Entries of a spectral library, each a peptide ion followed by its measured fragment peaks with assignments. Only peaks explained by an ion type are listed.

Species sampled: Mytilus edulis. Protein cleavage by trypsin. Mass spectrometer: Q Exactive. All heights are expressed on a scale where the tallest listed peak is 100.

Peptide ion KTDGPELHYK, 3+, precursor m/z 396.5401
[84.045,18] [imm. E-H2O]
[84.081,100] [imm. K-NH3]
[86.097,43] [imm. L/I]
[88.039,5] [imm. D]
[101.107,3] [a1]
[102.055,11] [imm. E]
[110.071,25] [imm. H]
[129.102,75] [y1-H2O]
[130.086,20] [y1-NH3]
[136.075,16] [imm. Y]
[147.112,25] [y1]
[310.175,7] [y2]
[380.193,3] [internal-ELH]
[393.709,5] [y6++]
[402.196,4] [b4]
[422.214,7] [y7++]
[447.232,10] [y3]
[560.315,4] [y4]
[671.348,4] [y5-H2O]
[689.354,5] [y5]
[786.407,4] [y6]
[843.433,4] [y7]
P(correct): 99%